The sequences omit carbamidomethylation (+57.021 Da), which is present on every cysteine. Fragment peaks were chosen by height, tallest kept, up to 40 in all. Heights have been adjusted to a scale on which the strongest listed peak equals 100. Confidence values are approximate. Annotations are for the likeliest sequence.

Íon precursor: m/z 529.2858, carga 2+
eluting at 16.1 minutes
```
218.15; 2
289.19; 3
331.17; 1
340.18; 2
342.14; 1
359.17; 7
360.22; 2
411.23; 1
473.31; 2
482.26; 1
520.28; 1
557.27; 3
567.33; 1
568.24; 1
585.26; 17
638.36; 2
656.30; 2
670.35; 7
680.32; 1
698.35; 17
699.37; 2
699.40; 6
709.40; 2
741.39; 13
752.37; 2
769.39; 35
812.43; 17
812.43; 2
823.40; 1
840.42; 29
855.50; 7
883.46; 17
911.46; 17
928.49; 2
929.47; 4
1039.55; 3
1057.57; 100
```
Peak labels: 218.15 (y2 +AK), 289.19 (y3 +A), 360.22 (y4 +A), 473.31 (y5 +L), 699.40 (y7 +PE), 855.50 (y8 +R), 359.17 (b3 +SDR), 585.26 (b5 +PE), 698.35 (b6 +L), 769.39 (b7 +A), 840.42 (b8 +A), 911.46 (b9 +A), 342.14 (b3-17), 568.24 (b5-17), 823.40 (b8-17), 331.17 (a3), 557.27 (a5), 670.35 (a6), 741.39 (a7), 812.43 (a8), 883.46 (a9), 520.28 (precursor-18^2+), 1057.57 (precursor), 340.18 (int. PEL), 482.26 (int. PELAA)
Ranking:
1) SDRPELAAAK - 99%
Molecular formula: C44H76N14O16
Monoisotopic mass: 1056.5564 Da
Precursor error: +0.6 ppm
Matched intensity: 93%
Cleavages seen: 7 of 9
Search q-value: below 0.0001
Protein: Electron transfer flavoprotein subunit alpha (CCNA_00763, A0A0H3C7R1)
Organism: Caulobacter vibrioides
Observed mass: 1056.557 Da
Stretches of unproven order: S1-D2, P4-E5

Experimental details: In terms of species, the sample is from Caulobacter vibrioides NA1000. Recorded for this sample: strain: NA1000; material: whole cells. Protein digestion was performed with trypsin. These spectra were measured on timsTOF Pro.